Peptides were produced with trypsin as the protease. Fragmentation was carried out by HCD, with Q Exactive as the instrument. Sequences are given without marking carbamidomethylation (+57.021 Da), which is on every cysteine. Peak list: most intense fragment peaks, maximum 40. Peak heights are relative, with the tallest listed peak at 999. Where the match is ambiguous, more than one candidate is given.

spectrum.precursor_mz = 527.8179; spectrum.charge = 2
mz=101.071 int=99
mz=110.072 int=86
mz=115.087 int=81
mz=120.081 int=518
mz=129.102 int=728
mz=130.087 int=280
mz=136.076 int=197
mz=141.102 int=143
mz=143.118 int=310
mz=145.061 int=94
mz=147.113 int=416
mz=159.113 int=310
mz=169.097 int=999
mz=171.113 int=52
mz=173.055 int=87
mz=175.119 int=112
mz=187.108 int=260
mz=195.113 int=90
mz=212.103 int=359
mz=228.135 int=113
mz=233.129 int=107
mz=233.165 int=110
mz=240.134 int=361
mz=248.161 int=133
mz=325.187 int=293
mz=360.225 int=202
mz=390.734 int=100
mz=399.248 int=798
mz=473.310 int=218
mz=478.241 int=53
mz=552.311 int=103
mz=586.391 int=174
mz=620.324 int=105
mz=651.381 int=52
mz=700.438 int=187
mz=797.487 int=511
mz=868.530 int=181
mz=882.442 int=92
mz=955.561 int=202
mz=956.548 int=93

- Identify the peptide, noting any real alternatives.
  * VSAPNLLNVK	99%

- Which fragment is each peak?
  129.102 y1-H2O | 130.087 y1-NH3 | 147.113 y1 | 159.113 a2 | 169.097 b2-H2O | 187.108 b2 | 212.103 int PN | 228.135 int NL | 240.134 b3-H2O | 325.187 int PNL | 360.225 y3 | 390.734 y7-NH3^2 | 399.248 y7^2 | 473.310 y4 | 552.311 int PNLLN | 586.391 y5 | 651.381 int PNLLNV | 700.438 y6 | 797.487 y7 | 868.530 y8 | 955.561 y9

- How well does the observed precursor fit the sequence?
  Taking 527.8164 as the calculated m/z, the error equals +2.8 ppm.

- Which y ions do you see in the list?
  y1, y3, y4, y5, y6, y7, y8 and y9.

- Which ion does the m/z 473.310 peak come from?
  For m/z 473.310, the assignment is y4: the last 4 residues (LNVK), charge 1+.